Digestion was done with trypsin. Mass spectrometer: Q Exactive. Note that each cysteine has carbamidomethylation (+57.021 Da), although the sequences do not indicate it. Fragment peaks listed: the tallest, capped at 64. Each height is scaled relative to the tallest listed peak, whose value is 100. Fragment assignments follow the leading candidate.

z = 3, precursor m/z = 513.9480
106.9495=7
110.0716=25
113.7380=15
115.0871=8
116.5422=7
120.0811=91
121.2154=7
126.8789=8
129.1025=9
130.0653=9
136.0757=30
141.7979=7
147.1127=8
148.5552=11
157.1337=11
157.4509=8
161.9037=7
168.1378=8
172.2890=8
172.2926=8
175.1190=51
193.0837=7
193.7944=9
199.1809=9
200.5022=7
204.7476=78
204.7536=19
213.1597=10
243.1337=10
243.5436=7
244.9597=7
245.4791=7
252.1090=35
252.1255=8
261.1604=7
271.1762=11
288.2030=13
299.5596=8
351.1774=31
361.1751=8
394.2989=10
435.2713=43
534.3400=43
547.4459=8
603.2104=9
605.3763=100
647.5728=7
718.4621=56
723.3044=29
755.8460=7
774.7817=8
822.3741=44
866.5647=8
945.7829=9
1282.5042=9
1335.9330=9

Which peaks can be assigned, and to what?
175.1190 (y1 +R) | 288.2030 (y2 +L) | 435.2713 (y3 +F) | 534.3400 (y4 +V) | 605.3763 (y5 +A) | 718.4621 (y6 +L) | 252.1090 (b2 +NH) | 351.1774 (b3 +V) | 723.3044 (b7) | 822.3741 (b8 +V) | 271.1762 (y2-NH3) | 213.1597 (internal VL) | 261.1604 (internal FL) | 110.0716 (H immonium) | 120.0811 (F immonium)

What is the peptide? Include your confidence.
NHVGEADVLAVFLR
Certainty: 99%